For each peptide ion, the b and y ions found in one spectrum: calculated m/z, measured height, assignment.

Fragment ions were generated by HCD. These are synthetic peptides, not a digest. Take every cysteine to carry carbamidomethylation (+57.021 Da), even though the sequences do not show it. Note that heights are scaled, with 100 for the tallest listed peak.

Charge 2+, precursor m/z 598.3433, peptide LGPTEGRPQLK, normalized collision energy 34
* 147.113 : 18 y1
* 171.113 : 12 b2
* 260.197 : 5 y2
* 268.166 : 2 b3
* 369.213 : 2 b4
* 414.240 : 2 y7^2+
* 464.764 : 5 y8^2+
* 468.749 : 3 b9^2+
* 485.308 : 11 y4
* 498.256 : 2 b5
* 513.291 : 100 y9^2+
* 541.801 : 78 y10^2+
* 641.409 : 3 y5
* 698.431 : 35 y6
* 711.378 : 3 b7
* 827.473 : 33 y7
* 928.521 : 46 y8
* 936.490 : 10 b9
* 1025.574 : 13 y9
* 1049.574 : 5 b10
* 1082.595 : 17 y10

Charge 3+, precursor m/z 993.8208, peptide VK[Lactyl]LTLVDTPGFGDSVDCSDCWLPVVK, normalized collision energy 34
* 147.113 : 18 y1
* 173.128 : 15 y3^2+
* 246.181 : 24 y2
* 300.192 : 31 b2
* 314.207 : 11 b5^2+
* 345.250 : 4 y3
* 413.276 : 15 b3
* 442.302 : 100 y4
* 514.324 : 11 b4
* 555.386 : 12 y5
* 627.408 : 9 b5
* 726.476 : 8 b6
* 741.466 : 4 y6
* 942.551 : 7 b8
* 1378.613 : 4 y11
* 1440.693 : 7 y25^2+

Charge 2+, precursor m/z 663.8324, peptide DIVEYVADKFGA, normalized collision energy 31
* 147.076 : 11 y2
* 229.118 : 100 b2
* 294.145 : 6 y3
* 328.187 : 31 b3
* 422.240 : 15 y4
* 435.721 : 2 y8^2+
* 457.229 : 26 b4
* 537.267 : 18 y5
* 608.304 : 43 y6
* 620.293 : 10 b5
* 707.372 : 28 y7
* 719.361 : 5 b6
* 790.398 : 2 b7
* 870.436 : 29 y8
* 999.478 : 20 y9
* 1098.547 : 7 y10
* 1180.589 : 2 b10

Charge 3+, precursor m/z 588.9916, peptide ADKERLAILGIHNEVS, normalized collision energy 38
* 106.050 : 84 y1
* 187.071 : 49 b2
* 205.118 : 22 y2
* 300.659 : 36 b5^2+
* 315.166 : 8 b3
* 357.201 : 45 b6^2+
* 392.719 : 76 b7^2+
* 444.209 : 7 b4
* 449.261 : 54 b8^2+
* 505.803 : 20 b9^2+
* 534.314 : 83 b10^2+
* 585.263 : 26 y5
* 590.856 : 58 b11^2+
* 600.310 : 24 b5
* 659.385 : 62 b12^2+
* 698.347 : 4 y6
* 713.394 : 48 b6
* 716.407 : 47 b13^2+
* 755.368 : 12 y7
* 780.928 : 28 b14^2+
* 784.431 : 100 b7
* 868.452 : 10 y8
* 897.515 : 62 b8
* 1010.599 : 12 b9
* 1067.621 : 74 b10
* 1180.705 : 57 b11